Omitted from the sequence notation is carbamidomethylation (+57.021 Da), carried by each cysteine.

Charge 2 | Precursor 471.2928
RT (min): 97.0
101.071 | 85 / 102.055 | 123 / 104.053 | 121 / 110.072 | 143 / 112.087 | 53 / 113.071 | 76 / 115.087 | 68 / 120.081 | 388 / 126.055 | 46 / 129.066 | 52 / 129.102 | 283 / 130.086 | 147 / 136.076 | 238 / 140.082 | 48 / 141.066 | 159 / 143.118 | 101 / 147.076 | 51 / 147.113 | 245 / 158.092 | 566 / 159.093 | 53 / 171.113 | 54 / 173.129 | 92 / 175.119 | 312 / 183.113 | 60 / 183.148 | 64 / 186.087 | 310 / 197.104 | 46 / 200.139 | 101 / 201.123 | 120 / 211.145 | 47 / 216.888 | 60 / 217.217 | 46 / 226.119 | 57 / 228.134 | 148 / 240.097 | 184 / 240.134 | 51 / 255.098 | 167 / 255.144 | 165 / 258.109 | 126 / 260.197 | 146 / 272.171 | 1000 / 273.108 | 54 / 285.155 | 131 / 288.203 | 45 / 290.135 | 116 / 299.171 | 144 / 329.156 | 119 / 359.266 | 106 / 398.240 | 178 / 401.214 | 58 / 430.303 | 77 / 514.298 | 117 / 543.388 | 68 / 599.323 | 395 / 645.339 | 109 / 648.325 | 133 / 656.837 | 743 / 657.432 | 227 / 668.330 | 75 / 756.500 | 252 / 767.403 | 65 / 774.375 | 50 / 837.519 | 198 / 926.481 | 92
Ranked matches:
1. NAVNLAVLK, probability 0.99
PTMs: none; Formula: C42H76N12O12; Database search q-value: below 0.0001; Precursor neutral mass: 940.571 Da
What each peak is:
ion	m/z
y1 +K	147.113
y2 +L	260.197
y3 +V	359.266
y4 +A	430.303
y5 +L	543.388
y6 +N	657.432
y7 +V	756.500
b2 +NA	186.087
b3 +V	285.155
y1-H2O	129.102
y1-NH3	130.086
a2	158.092
internal NLA	299.171
internal AVNL	398.240

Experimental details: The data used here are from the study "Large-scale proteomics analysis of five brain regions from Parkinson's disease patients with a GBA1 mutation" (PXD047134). The origin of the sample is Homo sapiens. Non-targeted proteomics of post-mortem brain tissue from Parkinson's disease patients with a GBA1 mutation, idiopathic Parkinson's disease patients and matched controls. The study asks how protein levels and pathways differ between these groups across five brain regions. The sample: material: brain tissue; clinical group: idiopathic Parkinson's disease. The peptides result from digestion with trypsin. Run on Q Exactive HF, fragmented with HCD.